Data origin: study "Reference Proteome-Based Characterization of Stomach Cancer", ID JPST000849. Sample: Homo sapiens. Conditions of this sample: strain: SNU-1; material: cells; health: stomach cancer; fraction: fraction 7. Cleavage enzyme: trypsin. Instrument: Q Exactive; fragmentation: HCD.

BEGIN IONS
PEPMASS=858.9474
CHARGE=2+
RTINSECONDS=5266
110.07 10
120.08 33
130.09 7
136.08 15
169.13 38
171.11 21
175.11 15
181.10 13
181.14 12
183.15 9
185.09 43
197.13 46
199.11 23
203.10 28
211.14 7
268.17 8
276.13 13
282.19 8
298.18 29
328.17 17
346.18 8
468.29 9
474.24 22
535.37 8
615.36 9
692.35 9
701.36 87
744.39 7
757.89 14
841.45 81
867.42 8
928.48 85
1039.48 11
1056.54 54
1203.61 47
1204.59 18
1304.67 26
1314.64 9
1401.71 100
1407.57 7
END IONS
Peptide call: TTLPTFQSPEFSVTR[Label:13C(6)] (confidence 0.99)
PTMs: a heavy SILAC label on R15
Molecular formula: C71[13C]6H119N19O25
Calculated monoisotopic mass: 1715.8826 Da
Precursor error: -1.4 ppm
Bond coverage: 12 of 14
Protein: Sorting nexin-5 (SNX5, Q9Y5X3)
Location: 53-67
Protein's organism: Homo sapiens
Neutral mass: 1715.880 Da
Residues the ladder does not order: S12-V13
Annotated peaks:
- Imm-F, 120.08
- int. PT-CO, 171.11
- a2, 175.11
- int. PT-H2O, 181.10
- y1, 181.14
- int. LP-CO, 183.15
- b2-H2O, 185.09
- int. PT, 199.11
- b2, 203.10
- int. LP, 211.14
- int. FQ, 276.13
- y2, 282.19
- b3-H2O, 298.18
- int. PTF-H2O, 328.17
- int. PTF, 346.18
- y4, 468.29
- int. PTFQ, 474.24
- y5, 615.36
- y12-H2O 2+, 692.35
- y12 2+, 701.36
- y6, 744.39
- y7, 841.45
- y8, 928.48
- y9, 1056.54
- y10, 1203.61
- y11, 1304.67
- y12, 1401.71